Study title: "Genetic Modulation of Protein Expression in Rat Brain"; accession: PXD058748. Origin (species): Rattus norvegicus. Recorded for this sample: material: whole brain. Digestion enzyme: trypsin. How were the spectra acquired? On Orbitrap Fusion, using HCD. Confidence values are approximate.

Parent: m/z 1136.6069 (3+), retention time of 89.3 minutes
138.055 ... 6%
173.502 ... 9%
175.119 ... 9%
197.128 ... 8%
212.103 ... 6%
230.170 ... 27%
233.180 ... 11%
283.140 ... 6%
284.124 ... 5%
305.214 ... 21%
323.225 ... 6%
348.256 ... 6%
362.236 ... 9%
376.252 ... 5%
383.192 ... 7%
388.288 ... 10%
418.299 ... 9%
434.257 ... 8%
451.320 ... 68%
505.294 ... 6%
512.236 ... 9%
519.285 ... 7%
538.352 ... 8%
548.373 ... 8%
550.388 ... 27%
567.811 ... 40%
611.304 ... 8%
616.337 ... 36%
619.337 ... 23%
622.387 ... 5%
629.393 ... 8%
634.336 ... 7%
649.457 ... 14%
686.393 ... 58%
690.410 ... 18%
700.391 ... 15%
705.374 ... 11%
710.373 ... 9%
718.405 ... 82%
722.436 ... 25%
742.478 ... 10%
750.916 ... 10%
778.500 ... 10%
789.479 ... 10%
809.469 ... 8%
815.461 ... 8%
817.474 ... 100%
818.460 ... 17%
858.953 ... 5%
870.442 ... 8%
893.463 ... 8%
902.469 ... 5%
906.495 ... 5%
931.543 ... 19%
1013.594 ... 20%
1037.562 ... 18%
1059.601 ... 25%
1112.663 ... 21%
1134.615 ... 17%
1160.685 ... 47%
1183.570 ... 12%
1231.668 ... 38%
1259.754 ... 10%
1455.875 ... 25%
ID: (+304.21)-EAEALLQSM(+15.99)GLTTDSPIVPPPMSPSSK(+304.21), near certain, 99%
Formula: C136[13C]14H249N31[15N]4O49S2 | Calculated monoisotopic mass: 3406.7861 Da | Mass error: +3.7 ppm | Bonds covered: 14 of 26 | Order not fixed by the main ion series: S8-V18, P21-M22, P24-S25
Matched peaks: tag ion at 305.214 | b1 at 434.257 | y1 at 451.320 | b2 at 505.294 | y7(2+) at 519.285 | y2 at 538.352 | y8(2+) at 567.811 | y9(2+) at 616.337 | b3 at 634.336 | b4 at 705.374 | y4 at 722.436 | y5 at 809.469 | b5 at 818.460 | b6 at 931.543 | y7 at 1037.562 | b7 at 1059.601 | y8 at 1134.615 | y9 at 1231.668